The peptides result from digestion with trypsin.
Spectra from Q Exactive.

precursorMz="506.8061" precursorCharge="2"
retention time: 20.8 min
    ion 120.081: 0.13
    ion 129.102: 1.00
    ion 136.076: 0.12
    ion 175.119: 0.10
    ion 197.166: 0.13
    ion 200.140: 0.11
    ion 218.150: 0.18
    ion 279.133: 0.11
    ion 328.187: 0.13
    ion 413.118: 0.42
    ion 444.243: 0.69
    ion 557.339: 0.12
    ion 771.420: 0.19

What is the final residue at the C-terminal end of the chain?
That is lysine (K).

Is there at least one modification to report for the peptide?
No modifications to list.

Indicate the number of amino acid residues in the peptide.
It contains 9 residues.

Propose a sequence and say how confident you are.
KIVDIPEAK
Estimated confidence: firm

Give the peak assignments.
129.102,y_1-H2O
444.243,y_4
771.420,y_7
218.150,y_2
328.187,internal IVD
557.339,y_5
200.140,y_2-H2O

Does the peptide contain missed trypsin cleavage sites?
Missed after K1; count 1.

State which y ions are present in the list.
y2, y4, y5 and y7.

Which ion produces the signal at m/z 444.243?
m/z 444.243 = y_4; the last 4 residues (PEAK), charge 1+.

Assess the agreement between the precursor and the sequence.
The deviation from the calculated m/z of 506.8055 is +1.2 ppm.